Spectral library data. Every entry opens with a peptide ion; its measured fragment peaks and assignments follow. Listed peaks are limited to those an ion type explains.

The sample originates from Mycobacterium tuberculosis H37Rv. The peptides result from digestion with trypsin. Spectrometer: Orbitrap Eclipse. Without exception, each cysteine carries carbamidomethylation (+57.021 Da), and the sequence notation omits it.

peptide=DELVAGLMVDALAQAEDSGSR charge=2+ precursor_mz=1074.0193
1219.554, 999 (y12+) / 245.077, 923 (b2+) / 358.161, 835 (b3+) / 920.407, 808 (y9+) / 406.205, 774 (y4+) / 1318.626, 747 (y13+)
1449.663, 647 (y14+) / 1104.531, 637 (y11+) / 1033.496, 474 (y10+) / 849.374, 388 (y8+) / 585.289, 367 (b6+) / 457.231, 334 (b4+)
721.312, 326 (y7+) / 698.371, 293 (b7+) / 650.278, 201 (y6+) / 521.233, 170 (y5+) / 217.083, 165 (a2+) / 829.411, 160 (b8+)
175.119, 129 (y1+) / 832.350, 115 (y8-NH3+)
Estimated probability: 99%

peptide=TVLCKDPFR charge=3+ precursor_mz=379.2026
175.119, 999 (y1+) / 419.241, 870 (y3+) / 173.128, 641 (a2+) / 120.081, 492 (immonium F) / 158.092, 168 (y1-NH3+) / 534.269, 151 (y4+)
411.700, 111 (y6++) / 822.396, 105 (y6+) / 644.361, 84 (y5-H2O+) / 662.372, 79 (y5+) / 201.124, 63 (b2+) / 402.216, 61 (y3-NH3+)
304.177, 58 (y2-H2O+) / 133.043, 45 (immonium C(cam))
Estimated probability: 99%